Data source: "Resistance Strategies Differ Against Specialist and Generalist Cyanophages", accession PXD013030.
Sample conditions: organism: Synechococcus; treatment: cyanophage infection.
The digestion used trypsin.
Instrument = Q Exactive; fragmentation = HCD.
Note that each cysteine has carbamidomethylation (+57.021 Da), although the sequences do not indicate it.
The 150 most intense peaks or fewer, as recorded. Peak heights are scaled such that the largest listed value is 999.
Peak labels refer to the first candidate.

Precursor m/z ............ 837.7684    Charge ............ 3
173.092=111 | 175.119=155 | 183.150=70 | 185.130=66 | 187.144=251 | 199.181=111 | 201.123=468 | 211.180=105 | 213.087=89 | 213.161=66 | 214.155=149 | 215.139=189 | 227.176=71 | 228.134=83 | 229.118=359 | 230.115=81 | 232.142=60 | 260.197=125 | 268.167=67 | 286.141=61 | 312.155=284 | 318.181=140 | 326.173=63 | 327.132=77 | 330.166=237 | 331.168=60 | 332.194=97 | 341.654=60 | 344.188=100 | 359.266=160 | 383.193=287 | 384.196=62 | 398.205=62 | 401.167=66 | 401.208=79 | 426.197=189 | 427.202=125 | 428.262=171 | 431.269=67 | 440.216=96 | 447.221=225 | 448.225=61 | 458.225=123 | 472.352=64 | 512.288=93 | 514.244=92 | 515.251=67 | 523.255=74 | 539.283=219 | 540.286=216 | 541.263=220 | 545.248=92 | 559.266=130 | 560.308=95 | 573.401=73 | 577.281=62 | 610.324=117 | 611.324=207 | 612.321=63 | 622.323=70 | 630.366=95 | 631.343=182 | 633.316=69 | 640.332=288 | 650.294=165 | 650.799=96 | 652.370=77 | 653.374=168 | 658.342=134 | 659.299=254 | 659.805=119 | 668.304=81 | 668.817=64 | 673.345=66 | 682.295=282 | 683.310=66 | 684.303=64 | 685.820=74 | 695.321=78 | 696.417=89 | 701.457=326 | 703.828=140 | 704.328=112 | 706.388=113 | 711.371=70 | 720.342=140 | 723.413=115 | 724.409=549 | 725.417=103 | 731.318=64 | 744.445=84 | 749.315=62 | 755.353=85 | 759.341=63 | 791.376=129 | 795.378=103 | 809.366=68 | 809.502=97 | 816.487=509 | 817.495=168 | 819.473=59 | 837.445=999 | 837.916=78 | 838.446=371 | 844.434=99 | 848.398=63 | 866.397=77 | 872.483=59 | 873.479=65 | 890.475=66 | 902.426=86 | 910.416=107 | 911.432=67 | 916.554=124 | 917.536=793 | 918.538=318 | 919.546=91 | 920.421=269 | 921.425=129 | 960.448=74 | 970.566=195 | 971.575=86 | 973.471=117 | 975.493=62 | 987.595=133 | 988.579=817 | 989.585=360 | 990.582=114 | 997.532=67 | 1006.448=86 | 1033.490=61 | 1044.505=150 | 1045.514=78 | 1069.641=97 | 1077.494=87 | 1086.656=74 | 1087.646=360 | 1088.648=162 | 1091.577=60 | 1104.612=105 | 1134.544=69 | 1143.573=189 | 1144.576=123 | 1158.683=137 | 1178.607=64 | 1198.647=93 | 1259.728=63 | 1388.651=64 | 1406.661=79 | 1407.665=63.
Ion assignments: 260.197 is y2 | 359.266 is y3 | 472.352 is y4 | 573.401 is y5 | 701.457 is y7 | 816.487 is y8 | 917.536 is y9 | 988.579 is y10 | 1087.646 is y11 | 1158.683 is y12 | 1259.728 is y13 | 630.366 is y13(2+) | 724.409 is y15(2+) | 1091.577 is y23(2+) | 1198.647 is y25(2+) | 229.118 is b2 | 330.166 is b3 | 401.208 is b4 | 458.225 is b5 | 559.266 is b6 | 658.342 is b7 | 920.421 is b9 | 970.566 is y10-H2O | 1069.641 is y11-H2O | 312.155 is b3-H2O | 383.193 is b4-H2O | 440.216 is b5-H2O | 541.263 is b6-H2O | 640.332 is b7-H2O | 755.353 is b8-H2O | 902.426 is b9-H2O | 1406.661 is b15-H2O | 201.123 is a2 | 173.092 is TA internal | 187.144 is LT-CO internal | 213.161 is IV internal | 215.139 is LT internal | 230.115 is TAG internal | 331.168 is b3 iso1 | 384.196 is b4-H2O iso1 | 817.495 is y8 iso1 | 918.538 is y9 iso1 | 919.546 is y9 iso2 | 921.425 is b9 iso1 | 971.575 is y10-H2O iso1 | 989.585 is y10 iso1 | 990.582 is y10 iso2 | 1088.648 is y11 iso1 | 1407.665 is b15-H2O iso1
Top candidate: DLTAGTVDFGSSTTAVATN[Deamidated]GATIVLK (confidence 99%)
PTMs: deamidation on N19 | Elemental formula: C108H179N27O41 | Monoisotopic mass: 2510.2752 Da | Error: +3.3 ppm | Cleavages seen: 20 of 25 | Measured neutral mass: 2510.283 Da | Order taken from the database: D8-F9, G10-S11, S12-T13, G20-A21, L25-K26